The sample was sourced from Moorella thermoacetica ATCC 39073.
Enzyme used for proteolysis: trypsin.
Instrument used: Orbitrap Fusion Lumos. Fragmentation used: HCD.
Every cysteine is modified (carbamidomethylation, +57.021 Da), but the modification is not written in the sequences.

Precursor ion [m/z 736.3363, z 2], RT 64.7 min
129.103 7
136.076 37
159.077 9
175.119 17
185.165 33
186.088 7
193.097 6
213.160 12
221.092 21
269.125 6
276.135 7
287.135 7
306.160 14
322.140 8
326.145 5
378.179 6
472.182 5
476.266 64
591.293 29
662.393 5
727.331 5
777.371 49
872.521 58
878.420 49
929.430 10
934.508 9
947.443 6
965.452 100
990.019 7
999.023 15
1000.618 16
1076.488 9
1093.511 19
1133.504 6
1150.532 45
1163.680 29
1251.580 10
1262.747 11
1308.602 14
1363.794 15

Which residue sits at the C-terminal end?
It is arginine (R).

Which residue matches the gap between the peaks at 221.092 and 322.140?
Observed 101.048, residue mass 101.048, matched to threonine (T).

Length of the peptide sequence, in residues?
13 amino acid residues.

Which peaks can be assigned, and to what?
965.45  y(8)+
476.27  y(4)+
878.42  y(7)+
777.37  y(6)+
1150.53  y(10)+
136.08  imm. Y
591.29  y(5)+
221.09  b(2)+
1093.51  y(9)+
175.12  y(1)+
306.16  y(2)+
1308.60  y(12)+
1251.58  y(11)+
159.08  GT internal
1076.49  y(9)-NH3+
322.14  b(3)+
287.14  TGQ internal
186.09  GQ internal
947.44  y(8)-H2O+
193.10  a(2)+
269.13  TGQ-H2O internal
1133.50  y(10)-NH3+
727.33  precursor-H2O++

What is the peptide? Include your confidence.
YGTGQSTWDGIMR (0.99)
Probable co-eluting peptide: IVEGTQSMTVYKPITTLATR (3+), giving b(2)+ 213.16, y(8)+ 872.52, y(9)+ 1000.62, y(10)+ 1163.68, y(11)+ 1262.75, y(12)+ 1363.79